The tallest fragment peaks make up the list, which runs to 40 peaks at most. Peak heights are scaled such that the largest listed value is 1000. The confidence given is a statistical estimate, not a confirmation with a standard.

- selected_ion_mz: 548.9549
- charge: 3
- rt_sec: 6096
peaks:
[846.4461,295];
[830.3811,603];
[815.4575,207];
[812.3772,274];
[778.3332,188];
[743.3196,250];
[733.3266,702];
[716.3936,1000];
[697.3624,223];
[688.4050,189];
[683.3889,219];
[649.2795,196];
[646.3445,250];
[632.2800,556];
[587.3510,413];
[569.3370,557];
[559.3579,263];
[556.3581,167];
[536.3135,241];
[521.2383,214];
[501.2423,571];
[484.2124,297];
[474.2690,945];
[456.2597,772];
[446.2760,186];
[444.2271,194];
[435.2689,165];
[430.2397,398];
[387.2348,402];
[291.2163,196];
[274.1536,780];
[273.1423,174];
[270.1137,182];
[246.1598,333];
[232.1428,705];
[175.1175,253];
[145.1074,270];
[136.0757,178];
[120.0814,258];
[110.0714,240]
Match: [iTRAQ4plex]-EISLEVPTMGPDGR (0.99)
Mods: an iTRAQ 4-plex tag on the N-terminus
Precursor error: +7.2 ppm
Matched intensity: 72%
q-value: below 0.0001
Protein: J domain-containing protein (DN052_11735, A0A2W1KFB7)
Taxon: Acidithiobacillus ferrooxidans
Neutral mass: 1643.843 Da
Peak identities:
whole tag	145.1074
y1	175.1175
y2	232.1428
a1	246.1598
b1	274.1536
b2	387.2348
y4	444.2271
a3	446.2760
b3-H2O	456.2597
b3	474.2690
y5-NH3	484.2124
y5	501.2423
y10-NH3++	521.2383
a4	559.3579
b4-H2O	569.3370
b4	587.3510
y6	632.2800
b5	716.3936
y7	733.3266
y8-H2O	812.3772
b6	815.4575
y8	830.3811

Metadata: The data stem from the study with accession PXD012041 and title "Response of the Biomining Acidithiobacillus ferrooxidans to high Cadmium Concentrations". Species sampled: Acidithiobacillus ferrooxidans ATCC 53993. Recorded for this sample: strain: ATCC 53993; material: cells; itraq mix: control (114), adapted to 100 mM CdSO4 (115), 60 min shock in 75 mM CdSO4 (116). Protein digestion was performed with trypsin. What were the spectra measured on? TripleTOF 5600.